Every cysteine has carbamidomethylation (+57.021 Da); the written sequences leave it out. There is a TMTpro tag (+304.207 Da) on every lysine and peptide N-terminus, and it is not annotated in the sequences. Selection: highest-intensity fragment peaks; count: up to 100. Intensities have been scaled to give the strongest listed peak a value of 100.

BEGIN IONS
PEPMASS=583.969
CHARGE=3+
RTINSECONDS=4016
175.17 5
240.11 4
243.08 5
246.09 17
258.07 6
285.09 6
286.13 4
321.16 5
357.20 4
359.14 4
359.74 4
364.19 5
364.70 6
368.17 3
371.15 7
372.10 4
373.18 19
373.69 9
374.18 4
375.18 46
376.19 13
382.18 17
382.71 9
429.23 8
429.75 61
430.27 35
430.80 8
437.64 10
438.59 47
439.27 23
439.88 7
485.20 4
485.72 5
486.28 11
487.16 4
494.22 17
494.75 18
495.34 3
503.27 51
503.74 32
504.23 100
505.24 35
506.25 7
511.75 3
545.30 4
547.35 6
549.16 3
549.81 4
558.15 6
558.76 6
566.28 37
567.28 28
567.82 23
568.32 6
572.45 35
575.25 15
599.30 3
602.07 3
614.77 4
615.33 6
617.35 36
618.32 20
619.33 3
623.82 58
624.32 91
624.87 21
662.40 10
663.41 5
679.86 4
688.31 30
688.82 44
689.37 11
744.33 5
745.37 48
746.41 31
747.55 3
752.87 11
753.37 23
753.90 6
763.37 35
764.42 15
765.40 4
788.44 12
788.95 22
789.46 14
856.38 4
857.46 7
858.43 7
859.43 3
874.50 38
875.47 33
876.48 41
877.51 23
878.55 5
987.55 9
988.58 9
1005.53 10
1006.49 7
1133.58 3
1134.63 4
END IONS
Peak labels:
- y1, 175.17
- y2, 246.09
- y3-H2O, 357.20
- y6 2+, 373.18
- y3, 375.18
- y3 M+1, 376.19
- b5 2+, 382.18
- b6-H2O 2+, 429.75
- y7 2+, 437.64
- b6 2+, 438.59
- y8 2+ or b7-H2O 2+, 494.22
- b7 2+, 503.27
- y4, 504.23
- y4 M+1, 505.24
- b3, 547.35
- y5-H2O, 599.30
- y5, 617.35
- b9 2+, 624.32
- b4, 662.40
- b4 M+1, 663.41
- b10 2+, 688.82
- y6, 745.37
- b11 2+, 753.37
- b5, 763.37
- b5 M+1, 764.42
- b12 2+, 788.44
- y7-H2O, 856.38
- b6-H2O, 858.43
- y7, 874.50
- b6, 876.48
- b6 M+1, 877.51
- y8, 987.55
- b7, 1005.53
- b7 M+1, 1006.49
- b8, 1133.58
Possible sequences:
1) GANDTLEQLEEAR	high
Modified residues: only the fixed ones; Monoisotopic mass: 1748.8865 Da; Share of listed intensity explained: 55%; Bonds covered: 10 of 12; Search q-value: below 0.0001; Protein: Superoxide dismutase (KY5_2762, A0A291Q7L3); Protein positions: 39-51; Taxon: Streptomyces formicae; Measured neutral mass: 1748.885 Da; Residues the ladder does not order: G1-N3

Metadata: Biological source: Streptomyces formicae. The sample: material: whole-cell biomass; medium: SFM agar; time: 5 days growth. Proteins were proteolysed with trypsin. The mass spectrometer used was Orbitrap Eclipse, with CID as the fragmentation method. Fragments were measured at unit resolution, so match them within 0.5 m/z.